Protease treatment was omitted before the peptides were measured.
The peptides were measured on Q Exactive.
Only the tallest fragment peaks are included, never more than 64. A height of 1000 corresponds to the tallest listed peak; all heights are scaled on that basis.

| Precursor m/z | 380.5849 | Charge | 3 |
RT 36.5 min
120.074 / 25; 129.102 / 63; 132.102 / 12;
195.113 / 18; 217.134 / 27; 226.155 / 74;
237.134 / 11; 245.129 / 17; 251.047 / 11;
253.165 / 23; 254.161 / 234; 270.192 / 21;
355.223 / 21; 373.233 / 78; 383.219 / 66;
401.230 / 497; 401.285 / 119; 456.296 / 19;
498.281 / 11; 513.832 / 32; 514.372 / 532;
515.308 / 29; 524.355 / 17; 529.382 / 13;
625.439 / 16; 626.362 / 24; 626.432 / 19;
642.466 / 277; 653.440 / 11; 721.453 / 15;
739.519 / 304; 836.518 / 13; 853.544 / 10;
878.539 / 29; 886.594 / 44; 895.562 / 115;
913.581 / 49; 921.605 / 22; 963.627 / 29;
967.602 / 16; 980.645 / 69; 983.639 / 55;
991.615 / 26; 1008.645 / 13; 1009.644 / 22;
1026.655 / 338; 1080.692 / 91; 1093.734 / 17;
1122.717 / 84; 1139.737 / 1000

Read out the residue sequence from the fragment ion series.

The precursor ion at m/z 380.5849 carries charge 3+, so its neutral mass is 1138.733 Da.

y series | from C-terminus | start H2O + H+ (19.018):
y1 132.102: +113.084 = L/I
y3 401.285: +269.183 = a gap that may be L/I + R (this step gives no order)
y4 514.372: +113.087 = L/I
y5 642.466: +128.094 = K
y6 739.519: +97.053 = P
y7 886.594: +147.075 = F
y8 983.639: +97.045 = P
Subtracting the last y ion from MH+: 156.10 = R

The b series is read from the N-terminus and starts from a proton (1.007):
b2 254.161: +253.154 = a gap that may be P + R (this step gives no order)
b3 401.230: +147.069 = F
b4 498.281: +97.051 = P
b? 895.562: +397.281 = a stretch of undetermined residues
b? 1008.645: +113.083 = L/I
The gap from the last b ion to the whole peptide (MH+, less water) is 113.08, which corresponds to L/I

The complement of y 401.285 lies 156.10 from b 895.562: R

The match is RPFPKLRIL (calculated mass 1138.734 Da). Caveat: nothing in these steps tells L from I.

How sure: 99%
Fragment ions: 132.102 (y1); 217.134 (int. PF-CO); 226.155 (int. PK); 237.134 (b2-NH3); 245.129 (int. PF); 254.161 (b2); 270.192 (int. LR); 373.233 (a3); 383.219 (b3-H2O); 401.230 (b3); 401.285 (y3); 498.281 (b4); 514.372 (y4); 625.439 (y5-NH3); 642.466 (y5); 721.453 (b6-H2O); 739.519 (y6); 878.539 (b7-NH3); 886.594 (y7); 895.562 (b7); 980.645 (a8); 983.639 (y8); 991.615 (b8-NH3); 1008.645 (b8); 1139.737 (p)